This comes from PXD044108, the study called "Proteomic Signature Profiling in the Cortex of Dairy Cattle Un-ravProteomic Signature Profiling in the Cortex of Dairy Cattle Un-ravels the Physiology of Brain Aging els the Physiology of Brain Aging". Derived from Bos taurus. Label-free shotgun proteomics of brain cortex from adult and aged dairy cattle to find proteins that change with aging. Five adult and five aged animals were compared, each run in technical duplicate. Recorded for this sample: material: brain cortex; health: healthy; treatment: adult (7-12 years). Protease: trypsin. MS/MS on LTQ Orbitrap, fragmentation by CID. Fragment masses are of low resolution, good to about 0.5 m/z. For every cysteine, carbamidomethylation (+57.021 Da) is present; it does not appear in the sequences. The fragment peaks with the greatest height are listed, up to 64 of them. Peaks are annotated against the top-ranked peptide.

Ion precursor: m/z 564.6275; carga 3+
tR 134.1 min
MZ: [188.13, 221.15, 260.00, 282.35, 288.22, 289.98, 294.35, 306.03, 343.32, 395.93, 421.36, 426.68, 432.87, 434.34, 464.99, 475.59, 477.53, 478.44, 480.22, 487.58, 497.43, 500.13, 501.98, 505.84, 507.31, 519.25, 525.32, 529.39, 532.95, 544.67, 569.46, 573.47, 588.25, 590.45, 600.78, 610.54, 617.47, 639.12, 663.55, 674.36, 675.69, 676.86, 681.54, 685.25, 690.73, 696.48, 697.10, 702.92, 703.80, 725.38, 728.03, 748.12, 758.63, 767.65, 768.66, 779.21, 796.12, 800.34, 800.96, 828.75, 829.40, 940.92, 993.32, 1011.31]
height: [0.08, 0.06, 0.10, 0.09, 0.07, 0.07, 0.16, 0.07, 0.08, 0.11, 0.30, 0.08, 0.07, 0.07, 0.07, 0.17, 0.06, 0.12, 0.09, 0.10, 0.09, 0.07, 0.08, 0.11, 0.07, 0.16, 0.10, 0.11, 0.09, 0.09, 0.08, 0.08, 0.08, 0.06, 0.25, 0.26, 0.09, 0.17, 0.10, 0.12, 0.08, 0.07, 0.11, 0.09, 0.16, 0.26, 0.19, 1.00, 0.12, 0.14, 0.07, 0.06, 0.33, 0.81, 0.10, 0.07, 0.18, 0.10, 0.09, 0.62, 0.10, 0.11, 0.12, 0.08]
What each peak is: y4 497.43, y5 610.54, y5^2+ 306.03, y6 681.54, y7 828.75, y9^2+ 544.67, y11^2+ 674.36, y12^2+ 702.92, y13^2+ 767.65, y14^2+ 796.12, b3 288.22, b8^2+ 432.87, y6-H2O 663.55, y13-H2O^2+ 758.63, b10-H2O^2+ 532.95
Peptide call: TGEGFLCVFAINHVK
How sure: confident, 99%
Also possible: nothing close
Modified residues: only the fixed ones
Precursor mass error: +6.2 ppm
Bond coverage: 9 of 14
Measured neutral mass: 1690.861 Da